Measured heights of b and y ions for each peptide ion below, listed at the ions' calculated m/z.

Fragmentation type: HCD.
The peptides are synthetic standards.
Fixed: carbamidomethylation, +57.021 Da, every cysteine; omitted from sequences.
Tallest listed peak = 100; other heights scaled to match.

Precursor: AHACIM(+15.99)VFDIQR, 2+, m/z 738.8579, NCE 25
175.119 : 6% = y1
209.103 : 100% = b2
280.140 : 42% = b3
303.178 : 3% = y2
416.262 : 24% = y3
440.171 : 14% = b4
531.289 : 12% = y4
553.255 : 13% = b5
634.810 : 3% = y10^2
678.357 : 18% = y5
700.291 : 6% = b6
703.339 : 38% = y11^2
777.425 : 12% = y6
799.359 : 8% = b7
924.461 : 22% = y7
946.427 : 6% = b8
1037.545 : 13% = y8
1061.454 : 12% = b9
1174.538 : 2% = b10
1197.575 : 40% = y9
1268.613 : 90% = y10
1302.597 : 3% = b11

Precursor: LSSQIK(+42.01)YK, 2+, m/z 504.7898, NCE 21
147.113 : 8% = y1
201.123 : 54% = b2
288.155 : 1% = b3
310.176 : 13% = y2
361.216 : 1% = y5^2
404.732 : 30% = y6^2
416.214 : 9% = b4
448.248 : 10% = y7^2
480.282 : 28% = y3
529.298 : 7% = b5
593.366 : 29% = y4
699.404 : 5% = b6
721.424 : 14% = y5
808.456 : 100% = y6
862.467 : 5% = b7
895.488 : 59% = y7

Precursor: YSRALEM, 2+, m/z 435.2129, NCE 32
150.058 : 100% = y1
251.103 : 11% = b2
407.204 : 27% = b3
478.241 : 32% = b4
591.325 : 60% = b5
619.323 : 18% = y5
720.367 : 62% = b6

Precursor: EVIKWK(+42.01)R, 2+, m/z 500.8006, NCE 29
175.119 : 12% = y1
229.118 : 43% = b2
330.203 : 33% = y4^2
342.202 : 4% = b3
345.224 : 16% = y2
386.745 : 57% = y5^2
436.279 : 13% = y6^2
531.304 : 100% = y3
656.377 : 2% = b5
659.399 : 81% = y4
772.483 : 63% = y5

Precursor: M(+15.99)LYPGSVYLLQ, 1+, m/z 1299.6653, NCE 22
261.127 : 1% = b2
424.190 : 7% = b3
536.308 : 4% = y4
578.264 : 2% = b5
635.376 : 2% = y5
665.296 : 4% = b6
722.408 : 1% = y6
764.365 : 29% = b7
876.483 : 100% = y8
927.428 : 23% = b8
1039.546 : 20% = y9
1040.512 : 48% = b9
1153.596 : 72% = b10

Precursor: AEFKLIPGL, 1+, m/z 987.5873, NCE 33
201.087 : 10% = b2
286.176 : 9% = y3
348.155 : 14% = b3
399.260 : 4% = y4
476.250 : 26% = b4
589.334 : 100% = b5
702.419 : 55% = b6
799.471 : 1% = b7

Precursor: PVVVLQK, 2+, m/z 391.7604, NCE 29
147.113 : 34% = y1
197.128 : 48% = b2
244.166 : 2% = y4^2
275.171 : 17% = y2
296.197 : 21% = b3
388.255 : 26% = y3
395.265 : 19% = b4
487.324 : 23% = y4
508.349 : 7% = b5
586.392 : 100% = y5
685.461 : 70% = y6